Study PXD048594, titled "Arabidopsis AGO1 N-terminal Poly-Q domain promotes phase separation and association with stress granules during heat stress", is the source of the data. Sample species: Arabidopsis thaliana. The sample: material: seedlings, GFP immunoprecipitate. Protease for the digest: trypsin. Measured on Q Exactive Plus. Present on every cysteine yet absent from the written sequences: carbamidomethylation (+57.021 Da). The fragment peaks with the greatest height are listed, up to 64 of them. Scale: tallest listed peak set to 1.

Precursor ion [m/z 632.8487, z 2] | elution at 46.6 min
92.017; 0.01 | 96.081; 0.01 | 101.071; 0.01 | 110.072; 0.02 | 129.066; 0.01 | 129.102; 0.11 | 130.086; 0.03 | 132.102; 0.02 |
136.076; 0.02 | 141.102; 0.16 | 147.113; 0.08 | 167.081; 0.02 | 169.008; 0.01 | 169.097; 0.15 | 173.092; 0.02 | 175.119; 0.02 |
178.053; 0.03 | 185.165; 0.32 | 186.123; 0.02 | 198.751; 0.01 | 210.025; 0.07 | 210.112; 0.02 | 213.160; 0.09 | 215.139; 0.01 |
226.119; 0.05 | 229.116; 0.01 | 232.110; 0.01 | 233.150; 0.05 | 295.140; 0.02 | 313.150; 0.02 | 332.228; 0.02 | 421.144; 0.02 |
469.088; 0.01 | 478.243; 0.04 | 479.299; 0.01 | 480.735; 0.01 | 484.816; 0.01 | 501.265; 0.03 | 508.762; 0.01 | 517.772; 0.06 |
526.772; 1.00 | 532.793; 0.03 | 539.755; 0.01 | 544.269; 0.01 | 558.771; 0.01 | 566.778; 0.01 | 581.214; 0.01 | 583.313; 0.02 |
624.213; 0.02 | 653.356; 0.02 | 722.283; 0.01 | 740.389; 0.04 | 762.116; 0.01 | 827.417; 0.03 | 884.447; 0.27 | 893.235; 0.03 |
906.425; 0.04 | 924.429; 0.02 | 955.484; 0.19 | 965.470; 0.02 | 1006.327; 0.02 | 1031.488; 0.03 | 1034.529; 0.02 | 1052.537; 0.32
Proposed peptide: VIPAGSSSSFGKK, near certain, 99%
Elemental formula: C56H93N15O18; Share of listed intensity explained: 80%; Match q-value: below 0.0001; Observed mass: 1263.683 Da
Peak annotations: [(147.113, "y(1) +K"), (332.228, "y(3) +GK"), (479.299, "y(4) +F"), (653.356, "y(6) +SS"), (740.389, "y(7) +S"), (827.417, "y(8) +S"), (884.447, "y(9) +G"), (955.484, "y(10) +A"), (478.243, "y(10)²⁺"), (1052.537, "y(11) +P"), (526.772, "y(11)²⁺"), (583.313, "y(12)²⁺ +I"), (213.160, "b(2) +VI"), (129.102, "y(1)-H2O"), (130.086, "y(1)-NH3"), (1034.529, "y(11)-H2O"), (517.772, "y(11)-H2O²⁺"), (185.165, "a(2)"), (101.071, "AG-CO internal"), (129.066, "AG internal"), (141.102, "PA-CO internal"), (169.097, "PA internal"), (186.123, "GK internal"), (226.119, "PAG internal"), (313.150, "PAGS internal")]